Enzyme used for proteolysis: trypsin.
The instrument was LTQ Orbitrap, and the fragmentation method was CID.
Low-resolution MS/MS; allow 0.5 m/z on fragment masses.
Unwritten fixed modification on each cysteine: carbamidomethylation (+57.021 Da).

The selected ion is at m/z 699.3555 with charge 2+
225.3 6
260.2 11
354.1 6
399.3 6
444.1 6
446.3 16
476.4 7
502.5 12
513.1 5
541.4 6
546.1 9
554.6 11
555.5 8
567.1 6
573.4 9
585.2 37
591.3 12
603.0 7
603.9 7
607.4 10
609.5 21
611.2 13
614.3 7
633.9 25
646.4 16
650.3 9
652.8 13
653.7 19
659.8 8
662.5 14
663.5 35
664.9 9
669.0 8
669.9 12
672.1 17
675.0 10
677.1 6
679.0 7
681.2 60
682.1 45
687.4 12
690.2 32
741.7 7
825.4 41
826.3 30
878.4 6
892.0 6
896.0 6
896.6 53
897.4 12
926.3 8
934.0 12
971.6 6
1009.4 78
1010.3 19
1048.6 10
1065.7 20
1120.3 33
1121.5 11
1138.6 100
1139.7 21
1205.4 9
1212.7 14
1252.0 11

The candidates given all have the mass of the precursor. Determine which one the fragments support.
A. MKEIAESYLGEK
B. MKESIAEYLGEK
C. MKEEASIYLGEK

A (MKEIAESYLGEK). Compare the matched b and y ions: 13 for A, 10 for B and 9 for C.

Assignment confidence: almost certain
Ions assigned:
260.2: b2
446.3: y4
502.5: b4
573.4: b5
591.3: y5-H2O
609.5: y5
633.9: y11²⁺
690.2: prec-H2O²⁺
825.4: y7
878.4: y8-H2O
896.6: y8
1009.4: y9
1010.3: y9+i
1048.6: b9-NH3
1065.7: b9
1138.6: y10
1139.7: y10+i